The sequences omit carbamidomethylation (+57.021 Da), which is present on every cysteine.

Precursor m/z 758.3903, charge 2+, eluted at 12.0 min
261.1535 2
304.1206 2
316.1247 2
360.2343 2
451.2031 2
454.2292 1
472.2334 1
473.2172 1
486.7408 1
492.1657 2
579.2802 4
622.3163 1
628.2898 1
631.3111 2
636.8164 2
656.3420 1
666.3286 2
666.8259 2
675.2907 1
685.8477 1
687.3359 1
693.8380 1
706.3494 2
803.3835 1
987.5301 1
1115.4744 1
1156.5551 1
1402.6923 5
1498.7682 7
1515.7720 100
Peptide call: IAAGCGRPLMEVNK - 90%
Chemical formula: C63H110N20O19S2
Calculated monoisotopic mass: 1514.7698 Da
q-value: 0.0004
Protein match: Signal recognition particle protein (ffh, B2UPS9)
Position in protein: 400-413
Residues whose order the peaks leave open: A3-C5, G6-E11, N13-K14
Fragment matches: y2 at 261.1535, y4-NH3 at 472.2334, b5 at 473.2172, y12++ at 666.3286, y12++ 13C at 666.8259, b11 at 1156.5551, y13 at 1402.6923, p at 1515.7720

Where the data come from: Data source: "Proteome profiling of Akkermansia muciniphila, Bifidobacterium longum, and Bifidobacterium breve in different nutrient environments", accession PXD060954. Taxon: Akkermansia muciniphila ATCC BAA-835. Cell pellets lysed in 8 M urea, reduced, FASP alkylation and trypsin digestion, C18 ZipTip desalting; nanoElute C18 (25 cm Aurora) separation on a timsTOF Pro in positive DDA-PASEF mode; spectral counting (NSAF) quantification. Conditions of this sample: strain: ATCC BAA-835; treatment: monoculture; medium: BHI base medium; material: cell pellet; time: 24 h. The proteins were cleaved with trypsin. The spectra were recorded on timsTOF Pro.